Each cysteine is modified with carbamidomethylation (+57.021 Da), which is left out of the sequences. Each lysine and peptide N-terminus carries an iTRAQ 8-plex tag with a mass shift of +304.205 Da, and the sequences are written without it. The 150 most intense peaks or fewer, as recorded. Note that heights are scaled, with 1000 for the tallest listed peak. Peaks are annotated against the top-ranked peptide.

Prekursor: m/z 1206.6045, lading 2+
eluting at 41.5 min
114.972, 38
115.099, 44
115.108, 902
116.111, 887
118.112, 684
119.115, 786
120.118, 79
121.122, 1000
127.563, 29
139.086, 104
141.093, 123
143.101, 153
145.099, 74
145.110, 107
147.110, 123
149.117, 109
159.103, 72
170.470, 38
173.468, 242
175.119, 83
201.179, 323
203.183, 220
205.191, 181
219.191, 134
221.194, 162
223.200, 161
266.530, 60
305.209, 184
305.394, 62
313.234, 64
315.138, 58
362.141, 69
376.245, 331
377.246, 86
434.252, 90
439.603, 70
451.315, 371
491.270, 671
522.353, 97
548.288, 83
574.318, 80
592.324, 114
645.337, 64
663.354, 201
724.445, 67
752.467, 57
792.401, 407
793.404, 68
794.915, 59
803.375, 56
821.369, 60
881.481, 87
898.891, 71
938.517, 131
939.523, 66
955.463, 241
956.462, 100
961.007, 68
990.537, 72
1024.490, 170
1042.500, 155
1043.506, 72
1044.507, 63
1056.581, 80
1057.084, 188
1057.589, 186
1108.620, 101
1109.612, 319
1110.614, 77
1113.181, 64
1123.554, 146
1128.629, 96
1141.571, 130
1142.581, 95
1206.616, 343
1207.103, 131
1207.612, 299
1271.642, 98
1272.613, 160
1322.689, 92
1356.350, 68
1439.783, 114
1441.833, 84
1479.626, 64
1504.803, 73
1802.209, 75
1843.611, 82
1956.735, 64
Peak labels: 121.122 = reporter; 115.108 = reporter; 116.111 = reporter; 119.115 = reporter; 118.112 = reporter; 491.270 = b2; 792.401 = b5; 451.315 = y1; 376.245 = b1; 955.463 = b6; 663.354 = b4; 305.209 = tag ion; 1024.490 = b7-H2O; 1272.613 = b9; 1042.500 = b7; 1123.554 = b8-H2O; 938.517 = y7; 1141.571 = b8; 592.324 = b3; 956.462 = b6 isotope; 1271.642 = y10; 522.353 = y2; 1142.581 = b8 isotope; 881.481 = y6; 377.246 = b1 isotope; 574.318 = b3-H2O; 120.118 = reporter; 1043.506 = b7 isotope; 793.404 = b5 isotope; 939.523 = y7 isotope; 645.337 = b4-H2O; 1044.507 = b7 2nd isotope
Leading candidate: ADTAEYSVMTTGGQSSAK
P(correct): 99%
Modified residues: only the fixed ones
Molecular formula: C87[13C]14H166N26[15N]2O37S
Monoisotopic mass: 2411.2100 Da
Mass error: -6.4 ppm
Cleavages seen: 13 of 17
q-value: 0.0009

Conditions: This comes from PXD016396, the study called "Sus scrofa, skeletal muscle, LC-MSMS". Origin (species): Sus scrofa domesticus. Sample conditions: run type: fraction series; strain: Duroc x Landrace x Large White crossbred; material: longissimus dorsi skeletal muscle; multiplexed diets: control (1.31% lysine), lysine deficiency (0.83% lysine), lysine rescue, pooled reference; fraction: 10. The enzyme used for digestion was trypsin. Data were collected with HCD fragmentation on Orbitrap Fusion.